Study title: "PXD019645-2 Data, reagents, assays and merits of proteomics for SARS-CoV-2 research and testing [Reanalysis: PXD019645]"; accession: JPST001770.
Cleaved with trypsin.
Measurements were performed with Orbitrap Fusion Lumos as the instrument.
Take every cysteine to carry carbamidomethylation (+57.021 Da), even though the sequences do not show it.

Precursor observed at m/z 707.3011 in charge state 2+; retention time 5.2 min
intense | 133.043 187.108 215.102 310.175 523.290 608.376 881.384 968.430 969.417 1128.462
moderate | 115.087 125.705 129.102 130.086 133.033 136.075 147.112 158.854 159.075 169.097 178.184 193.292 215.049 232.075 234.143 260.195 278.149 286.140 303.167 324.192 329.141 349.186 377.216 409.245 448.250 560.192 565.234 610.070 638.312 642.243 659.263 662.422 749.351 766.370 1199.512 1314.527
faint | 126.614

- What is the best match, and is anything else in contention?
  VDACSDQDNVYK
Confidence: confident

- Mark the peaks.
  129.102 [y1-H2O], 130.086 [y1-NH3], 133.043 [immonium C(cam)], 136.075 [immonium Y], 147.112 [y1], 187.108 [a2], 215.102 [b2], 232.075 [internal AC], 286.140 [b3], 310.175 [y2], 409.245 [y3], 523.290 [y4], 638.312 [y5], 749.351 [y6-NH3], 766.370 [y6], 968.430 [y8], 1128.462 [y9], 1199.512 [y10], 1314.527 [y11]

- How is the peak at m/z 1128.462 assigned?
  Ion: y9. m/z: 1128.462. Corresponds to the last 9 residues (CSDQDNVYK), charge 1+.